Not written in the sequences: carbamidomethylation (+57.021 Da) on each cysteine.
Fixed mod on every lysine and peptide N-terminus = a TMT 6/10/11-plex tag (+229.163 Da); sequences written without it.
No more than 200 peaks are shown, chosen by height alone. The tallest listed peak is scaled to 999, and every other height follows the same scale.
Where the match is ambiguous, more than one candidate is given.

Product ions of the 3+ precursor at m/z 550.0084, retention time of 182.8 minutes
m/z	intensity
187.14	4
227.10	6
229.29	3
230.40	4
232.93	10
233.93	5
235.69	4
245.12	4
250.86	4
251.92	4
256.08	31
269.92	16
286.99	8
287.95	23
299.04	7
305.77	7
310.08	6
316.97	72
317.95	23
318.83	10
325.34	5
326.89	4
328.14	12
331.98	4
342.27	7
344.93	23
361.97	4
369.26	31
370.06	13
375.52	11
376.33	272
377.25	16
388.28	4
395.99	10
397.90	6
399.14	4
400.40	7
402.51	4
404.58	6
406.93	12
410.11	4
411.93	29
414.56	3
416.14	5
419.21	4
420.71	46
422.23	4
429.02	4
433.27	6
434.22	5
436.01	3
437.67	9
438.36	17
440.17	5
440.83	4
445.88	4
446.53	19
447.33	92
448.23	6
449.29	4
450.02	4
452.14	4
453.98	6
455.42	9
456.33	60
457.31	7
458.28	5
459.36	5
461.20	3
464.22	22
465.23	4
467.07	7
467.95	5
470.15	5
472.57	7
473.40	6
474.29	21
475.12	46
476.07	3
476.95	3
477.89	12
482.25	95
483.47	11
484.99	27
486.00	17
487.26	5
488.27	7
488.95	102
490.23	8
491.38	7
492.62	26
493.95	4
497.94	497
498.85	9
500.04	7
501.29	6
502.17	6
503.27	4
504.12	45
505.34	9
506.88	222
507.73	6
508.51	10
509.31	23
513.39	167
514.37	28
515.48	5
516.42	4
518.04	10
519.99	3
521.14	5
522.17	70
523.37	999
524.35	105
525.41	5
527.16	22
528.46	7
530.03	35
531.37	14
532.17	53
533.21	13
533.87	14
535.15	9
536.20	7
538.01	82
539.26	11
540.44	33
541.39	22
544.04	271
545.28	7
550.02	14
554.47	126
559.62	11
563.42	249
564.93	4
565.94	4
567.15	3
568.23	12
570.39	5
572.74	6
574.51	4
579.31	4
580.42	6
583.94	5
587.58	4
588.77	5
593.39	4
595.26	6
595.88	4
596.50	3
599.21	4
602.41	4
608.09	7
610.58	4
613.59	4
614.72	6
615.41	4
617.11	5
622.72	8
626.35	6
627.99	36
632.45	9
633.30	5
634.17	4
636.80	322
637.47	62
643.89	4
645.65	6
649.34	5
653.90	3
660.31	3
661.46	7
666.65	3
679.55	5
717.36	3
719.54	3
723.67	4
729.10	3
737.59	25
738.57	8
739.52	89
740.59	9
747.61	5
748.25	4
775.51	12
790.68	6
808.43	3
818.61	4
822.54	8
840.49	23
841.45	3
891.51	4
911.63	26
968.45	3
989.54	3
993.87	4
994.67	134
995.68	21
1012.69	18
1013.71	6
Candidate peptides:
1. GIIPETATLFK - firm, 99%
Formula: C72[13C]8H132N14[15N]2O20; Calculated mass: 1647.0013 Da; Intensity explained: 67%; Bond coverage: 7 of 10; Protein match: Phosphatidylinositol 3-kinase catalytic subunit type 3 (PIK3C3, Q8NEB9); Residues: 603-613; Taxon: Homo sapiens; Observed mass: 1647.003 Da
Fragment matches:
369.26  y4²⁺
376.33  y1
377.25  y1 iso1
411.93  b6-H2O²⁺
420.71  b6²⁺
447.33  b7-H2O²⁺
456.33  b7²⁺
497.94  b8-H2O²⁺
506.88  b8²⁺
513.39  b3
514.37  b3 iso1
523.37  y2
524.35  y2 iso1
544.04  parent-H2O³⁺
554.47  b9-H2O²⁺
563.42  b9²⁺
627.99  b10-H2O²⁺
636.80  b10²⁺
737.59  y4
738.57  y4 iso1
739.52  b5
740.59  b5 iso1
840.49  b6
841.45  b6 iso1
911.63  b7
994.67  b8-H2O
995.68  b8-H2O iso1

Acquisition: Organism: Homo sapiens. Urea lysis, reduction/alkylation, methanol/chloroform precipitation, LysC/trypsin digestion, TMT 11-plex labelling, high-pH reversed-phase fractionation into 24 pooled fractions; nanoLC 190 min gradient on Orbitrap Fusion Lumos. The sample: run type: fraction series; strain: Jurkat; material: cells; health: T-cell acute lymphoblastic leukemia cell line; time: 4 hours; tmt channels: vehicle (DMSO) x3, ALV1 1 µM, ALV2 1 µM; fraction: 24. Cleaved with trypsin. Run on Orbitrap Fusion Lumos, fragmented with CID. Fragment tolerance: 0.5 m/z.